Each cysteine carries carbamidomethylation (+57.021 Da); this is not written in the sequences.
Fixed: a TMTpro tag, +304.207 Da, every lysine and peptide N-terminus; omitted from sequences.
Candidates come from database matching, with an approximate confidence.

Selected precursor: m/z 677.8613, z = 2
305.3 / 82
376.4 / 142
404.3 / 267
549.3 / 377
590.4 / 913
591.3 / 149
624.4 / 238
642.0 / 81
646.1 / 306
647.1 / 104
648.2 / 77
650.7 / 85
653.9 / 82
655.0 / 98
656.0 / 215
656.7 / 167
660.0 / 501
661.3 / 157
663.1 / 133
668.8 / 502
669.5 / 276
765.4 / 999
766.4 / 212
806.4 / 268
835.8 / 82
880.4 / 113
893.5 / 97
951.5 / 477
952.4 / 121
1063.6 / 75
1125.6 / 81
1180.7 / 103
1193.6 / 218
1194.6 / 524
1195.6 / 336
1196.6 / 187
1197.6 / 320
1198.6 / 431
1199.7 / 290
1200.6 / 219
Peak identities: 549.3 [y5], 765.4 [y7], 880.4 [y8], 951.5 [y9], 404.3 [b1], 590.4 [b3], 806.4 [b5], 893.5 [b6], 1180.7 [b9], 661.3 [y6-NH3], 1063.6 [b8-H2O], 376.4 [a1], 668.8 [precursor-H2O++], 591.3 [b3 iso1], 766.4 [y7 iso1], 952.4 [y9 iso1]
Best match: VADSESSTVR, probability 99%
Mods: only the fixed ones; Calculated mass: 1353.7061 Da; Matched intensity: 49%; Bond coverage: 6 of 9; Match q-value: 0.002; Protein: NHL repeat containing 2 (Nhlrc2, A0ABK0M4I3); Taxon: Rattus norvegicus; Peptide ends: one end was not made by the enzyme

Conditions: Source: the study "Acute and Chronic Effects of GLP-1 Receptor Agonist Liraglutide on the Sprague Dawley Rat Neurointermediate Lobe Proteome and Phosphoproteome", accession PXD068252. The sample was taken from Rattus norvegicus. Conditions of this sample: material: neurointermediate lobe of pituitary; strain: Sprague Dawley; fraction: 10. The peptides come from proteins digested with trypsin. The instrument was Orbitrap Fusion Lumos, and the fragmentation method was CID. Fragment m/z values are accurate only to about 0.5.